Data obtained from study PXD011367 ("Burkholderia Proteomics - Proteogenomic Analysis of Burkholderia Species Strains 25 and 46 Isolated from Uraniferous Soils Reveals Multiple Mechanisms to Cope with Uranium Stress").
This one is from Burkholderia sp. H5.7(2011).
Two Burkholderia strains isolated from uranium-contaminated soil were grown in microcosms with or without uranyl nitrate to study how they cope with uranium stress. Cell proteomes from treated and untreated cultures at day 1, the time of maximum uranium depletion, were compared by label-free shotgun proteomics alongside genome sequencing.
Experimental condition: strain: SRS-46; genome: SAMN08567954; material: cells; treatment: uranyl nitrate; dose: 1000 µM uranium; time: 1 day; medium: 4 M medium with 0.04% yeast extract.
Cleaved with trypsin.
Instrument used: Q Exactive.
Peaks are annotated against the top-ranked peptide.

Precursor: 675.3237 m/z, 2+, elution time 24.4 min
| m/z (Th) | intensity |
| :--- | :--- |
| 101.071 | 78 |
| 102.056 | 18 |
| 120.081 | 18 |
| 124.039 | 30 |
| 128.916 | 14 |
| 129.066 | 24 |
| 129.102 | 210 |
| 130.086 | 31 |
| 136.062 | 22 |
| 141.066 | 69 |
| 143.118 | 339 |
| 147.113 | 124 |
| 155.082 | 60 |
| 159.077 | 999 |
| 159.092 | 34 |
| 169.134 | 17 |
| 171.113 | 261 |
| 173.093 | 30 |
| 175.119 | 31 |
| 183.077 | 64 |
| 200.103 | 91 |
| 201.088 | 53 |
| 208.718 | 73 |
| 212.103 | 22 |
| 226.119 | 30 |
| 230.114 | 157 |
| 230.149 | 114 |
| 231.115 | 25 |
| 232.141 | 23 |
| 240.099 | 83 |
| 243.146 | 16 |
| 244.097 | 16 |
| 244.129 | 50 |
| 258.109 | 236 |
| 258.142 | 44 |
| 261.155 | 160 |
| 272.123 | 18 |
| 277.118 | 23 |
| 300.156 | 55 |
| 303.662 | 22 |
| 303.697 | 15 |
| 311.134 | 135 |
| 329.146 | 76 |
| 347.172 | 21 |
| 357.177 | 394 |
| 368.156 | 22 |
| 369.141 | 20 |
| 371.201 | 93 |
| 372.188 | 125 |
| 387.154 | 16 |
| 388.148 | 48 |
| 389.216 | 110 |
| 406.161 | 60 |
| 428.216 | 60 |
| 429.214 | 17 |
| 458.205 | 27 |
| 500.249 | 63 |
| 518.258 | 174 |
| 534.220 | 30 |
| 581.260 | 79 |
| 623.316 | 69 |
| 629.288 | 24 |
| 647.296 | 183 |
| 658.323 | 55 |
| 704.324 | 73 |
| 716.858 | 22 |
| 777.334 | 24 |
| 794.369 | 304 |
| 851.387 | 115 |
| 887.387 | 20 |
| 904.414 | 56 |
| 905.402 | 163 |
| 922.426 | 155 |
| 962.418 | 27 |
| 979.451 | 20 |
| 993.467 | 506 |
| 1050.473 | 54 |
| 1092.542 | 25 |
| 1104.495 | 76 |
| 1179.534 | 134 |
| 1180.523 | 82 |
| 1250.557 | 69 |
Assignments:
y1 +K: 147.113
y2 +N: 261.155
y3 +Q: 389.216
y4 +E: 518.258
y5 +E: 647.296
y6 +F: 794.369
y7 +Q: 922.426
y8 +A: 993.467
y9 +E(cam): 1179.534
y10 +A: 1250.557
b2 +VA: 171.113
b3 +E(cam): 357.177
b4 +A: 428.216
y1-H2O: 129.102
y1-NH3: 130.086
y2-H2O: 243.146
y2-NH3: 244.129
y3-NH3: 372.188
y4-H2O: 500.249
y5-H2O: 629.288
y6-NH3: 777.334
y7-H2O: 904.414
y7-NH3: 905.402
y9-H2O++: 581.260
a2: 143.118
AQ internal: 200.103
AE(cam)-CO internal: 230.114
AE(cam)-H2O internal: 240.099
AE(cam) internal: 258.109
FE internal: 277.118
AE(cam)A-H2O internal: 311.134
AE(cam)A internal: 329.146
AQF internal: 347.172
EEQ-H2O internal: 369.141
EEQ internal: 387.154
FEE-H2O internal: 388.148
FEE internal: 406.161
QFEE internal: 534.220
immonium Q: 101.071
immonium E: 102.056
immonium F: 120.081
AE(cam)-CO internal 13C: 231.115
Best hit: VAE(cam)AQFEEQNK
Assignment confidence: more likely than not, 75%
Close rivals: something else - less likely, 25%